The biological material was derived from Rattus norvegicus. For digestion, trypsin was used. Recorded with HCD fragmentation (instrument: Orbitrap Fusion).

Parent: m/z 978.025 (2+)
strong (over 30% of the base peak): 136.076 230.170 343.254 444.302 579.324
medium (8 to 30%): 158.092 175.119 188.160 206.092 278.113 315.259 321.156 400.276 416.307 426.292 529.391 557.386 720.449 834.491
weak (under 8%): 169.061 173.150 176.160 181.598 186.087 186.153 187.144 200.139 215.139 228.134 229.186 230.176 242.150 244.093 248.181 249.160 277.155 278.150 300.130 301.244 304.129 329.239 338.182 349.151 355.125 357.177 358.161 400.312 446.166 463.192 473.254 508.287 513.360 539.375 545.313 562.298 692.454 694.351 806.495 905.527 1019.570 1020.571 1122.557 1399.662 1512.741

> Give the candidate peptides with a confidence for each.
{"(tmt)-LTIYNANIEDAGIYR": "99%"}

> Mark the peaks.
tag ion 230.170
y5 579.324
b2 444.302
b1 343.254
immonium Y 136.076
y1 175.119
a1 315.259
y2-NH3 321.156
b3 557.386
b4 720.449
b5 834.491
y1-NH3 158.092
a3 529.391
a2 416.307
int(YN) 278.113
b2-H2O 426.292
int(NA) 186.087
int(TI-CO) 187.144
y2 338.182
y6 694.351
b6 905.527
b7 1019.570
int(IY-CO) 249.160
y4 508.287
int(NI-CO) 200.139
b3-H2O 539.375
int(YNA) 349.151
int(TI) 215.139
int(NIE) 357.177
int(DAG) 244.093
int(AGI) 242.150
a4 692.454
int(NAN) 300.130
y5-NH3 562.298
int(YNAN) 463.192
int(IED) 358.161
int(NI) 228.134
int(IY) 277.155
a5 806.495

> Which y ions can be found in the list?
y1, y2, y4, y5 and y6.